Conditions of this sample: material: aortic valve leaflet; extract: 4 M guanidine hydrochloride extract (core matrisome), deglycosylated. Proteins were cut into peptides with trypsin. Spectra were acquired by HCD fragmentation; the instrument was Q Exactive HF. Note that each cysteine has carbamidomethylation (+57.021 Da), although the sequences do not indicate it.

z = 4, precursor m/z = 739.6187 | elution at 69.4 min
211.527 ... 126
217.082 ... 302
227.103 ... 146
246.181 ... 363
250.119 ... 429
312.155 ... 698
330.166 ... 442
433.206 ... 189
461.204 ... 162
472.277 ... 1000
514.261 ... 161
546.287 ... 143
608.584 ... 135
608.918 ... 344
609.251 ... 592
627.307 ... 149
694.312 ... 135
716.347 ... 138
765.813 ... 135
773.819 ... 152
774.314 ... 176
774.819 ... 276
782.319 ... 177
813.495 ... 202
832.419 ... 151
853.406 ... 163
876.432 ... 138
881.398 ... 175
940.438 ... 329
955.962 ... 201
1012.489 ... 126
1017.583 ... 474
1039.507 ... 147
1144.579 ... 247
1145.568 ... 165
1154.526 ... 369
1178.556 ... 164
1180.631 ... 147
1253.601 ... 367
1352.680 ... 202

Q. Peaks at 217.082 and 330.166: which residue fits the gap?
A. The gap amounts to 113.084; the matching residue is leucine or isoleucine (L/I) at residue mass 113.084.

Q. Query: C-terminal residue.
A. K (lysine).

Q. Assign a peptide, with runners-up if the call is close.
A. DTLMISRTPEVTCVVVDVSHEDPEVK
Estimated confidence: 0.99

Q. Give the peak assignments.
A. 217.082 -> b(2); 227.103 -> internal PE; 246.181 -> y(2); 312.155 -> b(3)-H2O; 330.166 -> b(3); 461.204 -> b(4); 472.277 -> y(4); 627.307 -> y(11)++; 716.347 -> y(6); 832.419 -> y(22)+++; 853.406 -> y(7); 940.438 -> y(8); 1039.507 -> y(9); 1154.526 -> y(10); 1253.601 -> y(11); 1352.680 -> y(12)

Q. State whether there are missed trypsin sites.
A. The sequence shows 1: after R7.